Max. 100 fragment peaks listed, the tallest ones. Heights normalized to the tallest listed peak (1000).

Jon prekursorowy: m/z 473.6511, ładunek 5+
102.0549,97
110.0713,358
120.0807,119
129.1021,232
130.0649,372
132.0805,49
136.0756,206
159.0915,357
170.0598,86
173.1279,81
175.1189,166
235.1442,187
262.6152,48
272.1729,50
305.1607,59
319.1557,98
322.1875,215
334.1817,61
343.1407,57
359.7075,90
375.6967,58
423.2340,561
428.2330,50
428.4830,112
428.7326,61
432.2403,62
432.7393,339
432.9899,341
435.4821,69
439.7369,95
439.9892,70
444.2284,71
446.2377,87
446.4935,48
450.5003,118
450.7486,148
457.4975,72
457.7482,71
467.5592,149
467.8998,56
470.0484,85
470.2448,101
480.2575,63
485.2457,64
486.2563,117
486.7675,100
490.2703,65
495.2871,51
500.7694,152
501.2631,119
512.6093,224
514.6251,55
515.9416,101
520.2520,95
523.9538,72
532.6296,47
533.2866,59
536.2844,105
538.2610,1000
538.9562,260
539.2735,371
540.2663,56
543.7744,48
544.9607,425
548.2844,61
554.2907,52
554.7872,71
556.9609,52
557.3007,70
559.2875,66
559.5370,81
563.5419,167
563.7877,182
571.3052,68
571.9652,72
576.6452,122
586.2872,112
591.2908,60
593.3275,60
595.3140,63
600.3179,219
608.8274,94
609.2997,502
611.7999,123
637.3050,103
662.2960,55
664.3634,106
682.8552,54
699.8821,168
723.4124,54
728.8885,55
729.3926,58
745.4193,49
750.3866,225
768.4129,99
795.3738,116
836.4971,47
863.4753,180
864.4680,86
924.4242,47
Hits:
1) LHRDDLLHAQKLEWADTFR | 0.99
PTMs: none
Precursor mass error: +2.4 ppm
Bonds covered: 14 of 18
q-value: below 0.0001
Source protein: Thioredoxin domain-containing protein (Amuc_1484, B2UL33)
Residues: 205-223
Precursor neutral mass: 2363.219 Da
Fragment ions: {"175.1189": "y1", "322.1875": "y2", "423.2340": "y3", "538.2610": "y4", "609.2997": "y5", "795.3738": "y6", "924.4242": "y7", "682.8552": "y11 2+", "538.9562": "y13 3+", "864.4680": "y14 2+", "576.6452": "y14 3+", "637.3050": "b5", "319.1557": "b5 2+", "750.3866": "b6", "375.6967": "b6 2+", "863.4753": "b7", "432.2403": "b7 2+", "500.7694": "b8 2+", "334.1817": "b8 3+", "536.2844": "b9 2+", "600.3179": "b10 2+", "664.3634": "b11 2+", "523.9538": "b13 3+", "305.1607": "y2-NH3", "520.2520": "y4-H2O", "591.2908": "y5-H2O", "470.0484": "p-H2O 5+", "470.2448": "p-NH3 5+", "102.0549": "Imm-E", "110.0713": "Imm-H", "120.0807": "Imm-F", "159.0915": "Imm-W"}

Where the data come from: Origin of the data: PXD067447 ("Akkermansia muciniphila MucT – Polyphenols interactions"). The sample originates from Akkermansia muciniphila ATCC BAA-835. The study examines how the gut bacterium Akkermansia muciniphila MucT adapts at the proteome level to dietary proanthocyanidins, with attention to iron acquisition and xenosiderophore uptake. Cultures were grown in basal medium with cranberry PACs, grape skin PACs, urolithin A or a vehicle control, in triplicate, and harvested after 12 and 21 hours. Sample conditions: strain: MucT (ATCC BAA-835); material: cells; medium: basal medium; treatment: vehicle control; time: 21 h. The proteins were cleaved with trypsin. Setup: Orbitrap Exploris 480, HCD.